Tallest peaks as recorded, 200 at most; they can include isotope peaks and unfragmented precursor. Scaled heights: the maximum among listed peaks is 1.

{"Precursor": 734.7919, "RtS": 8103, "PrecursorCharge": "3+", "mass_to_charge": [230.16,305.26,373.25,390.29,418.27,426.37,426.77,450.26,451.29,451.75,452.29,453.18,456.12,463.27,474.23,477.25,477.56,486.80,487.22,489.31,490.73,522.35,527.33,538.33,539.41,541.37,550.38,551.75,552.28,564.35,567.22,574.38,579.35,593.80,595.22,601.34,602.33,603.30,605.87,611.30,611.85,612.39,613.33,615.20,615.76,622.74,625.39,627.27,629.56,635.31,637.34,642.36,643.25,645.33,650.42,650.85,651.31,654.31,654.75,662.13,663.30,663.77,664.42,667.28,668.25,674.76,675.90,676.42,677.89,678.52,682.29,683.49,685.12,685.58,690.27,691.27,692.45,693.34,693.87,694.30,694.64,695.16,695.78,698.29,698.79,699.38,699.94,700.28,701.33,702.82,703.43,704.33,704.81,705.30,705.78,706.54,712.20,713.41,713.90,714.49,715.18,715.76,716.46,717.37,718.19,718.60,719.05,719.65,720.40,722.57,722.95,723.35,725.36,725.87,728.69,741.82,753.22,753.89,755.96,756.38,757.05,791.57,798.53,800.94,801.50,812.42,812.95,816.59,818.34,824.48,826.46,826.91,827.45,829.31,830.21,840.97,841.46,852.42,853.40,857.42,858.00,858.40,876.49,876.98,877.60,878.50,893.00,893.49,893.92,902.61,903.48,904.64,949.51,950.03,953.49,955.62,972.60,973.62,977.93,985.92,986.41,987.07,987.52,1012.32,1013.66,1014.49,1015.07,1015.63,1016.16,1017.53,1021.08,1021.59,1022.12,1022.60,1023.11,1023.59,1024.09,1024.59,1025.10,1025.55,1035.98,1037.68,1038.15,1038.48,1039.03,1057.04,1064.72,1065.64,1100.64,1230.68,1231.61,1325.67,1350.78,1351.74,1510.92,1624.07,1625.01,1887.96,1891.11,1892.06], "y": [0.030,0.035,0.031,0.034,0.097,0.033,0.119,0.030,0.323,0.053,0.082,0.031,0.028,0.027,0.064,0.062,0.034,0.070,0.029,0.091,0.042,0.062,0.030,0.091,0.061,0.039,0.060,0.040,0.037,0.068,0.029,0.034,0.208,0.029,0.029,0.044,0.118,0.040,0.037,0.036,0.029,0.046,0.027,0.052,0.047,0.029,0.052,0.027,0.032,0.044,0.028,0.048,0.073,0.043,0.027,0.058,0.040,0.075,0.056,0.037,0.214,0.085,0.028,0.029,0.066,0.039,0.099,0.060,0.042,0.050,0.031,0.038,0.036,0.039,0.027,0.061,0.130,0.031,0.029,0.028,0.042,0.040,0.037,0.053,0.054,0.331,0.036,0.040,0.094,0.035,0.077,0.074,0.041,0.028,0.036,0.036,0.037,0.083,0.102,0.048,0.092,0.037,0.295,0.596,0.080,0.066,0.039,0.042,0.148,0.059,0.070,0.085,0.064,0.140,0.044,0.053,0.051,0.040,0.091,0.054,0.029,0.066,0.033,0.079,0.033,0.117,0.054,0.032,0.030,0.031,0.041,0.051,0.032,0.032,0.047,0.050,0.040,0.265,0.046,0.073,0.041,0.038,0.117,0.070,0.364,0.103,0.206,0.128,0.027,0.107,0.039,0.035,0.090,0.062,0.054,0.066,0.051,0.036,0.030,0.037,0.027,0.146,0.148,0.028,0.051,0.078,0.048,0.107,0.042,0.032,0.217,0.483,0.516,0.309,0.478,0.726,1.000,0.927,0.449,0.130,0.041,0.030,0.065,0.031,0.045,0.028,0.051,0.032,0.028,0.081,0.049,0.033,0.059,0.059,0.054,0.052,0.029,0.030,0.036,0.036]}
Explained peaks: 699.38 is b10²⁺ | 451.29 is y1 | 579.35 is y3 | 893.00 is y14²⁺ | 692.45 is y4 | 602.33 is b3 | 876.49 is b14²⁺ | 812.42 is b12²⁺ | 902.61 is y6 | 418.27 is b1 | 489.31 is b2 | 755.96 is b11²⁺ | 1230.68 is y9 | 703.43 is b4 | 522.35 is y2 | 1510.92 is b11 | 1624.07 is b12 | 972.60 is b6 | 1231.61 is y9 isotope | 603.30 is b3 isotope | 903.48 is y6 isotope | 390.29 is a1 | 816.59 is b5 | 693.34 is y4 isotope | 1625.01 is b12 isotope
Interpretation: (tmtpro)-LALTLRPC(cam)APILGAK(tmtpro) - firm
Monoisotopic mass: 2201.3579 Da
Intensity explained: 15%
Bonds covered: 12 of 14
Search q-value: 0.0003
Source protein: DNA polymerase delta catalytic subunit (POLD1, P28340)
Taxon: Homo sapiens
Observed mass: 2201.354 Da
Order taken from the database: P7-A9

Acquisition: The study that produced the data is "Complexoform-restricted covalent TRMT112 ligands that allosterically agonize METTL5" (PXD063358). Source species: Homo sapiens. Recorded for this sample: strain: Ramos; material: cells; extract: streptavidin enrichment of probe-labelled proteins (protein-directed ABPP); method: TMT multiplex, MS3, Orbitrap; multiplexed conditions: DMSO or competitors FWG-1A, FWG-1B, FWG-2A, FWG-2B (50 µM, 3 h) followed by alkyne probes FWG-3A, FWG-3B, FWG-4A, FWG-4B (10 µM, 1 h); fraction: 03. The protein sample was treated with trypsin for digestion. Which fragmentation method? CID. MS2 resolution: low (0.5 m/z tolerance).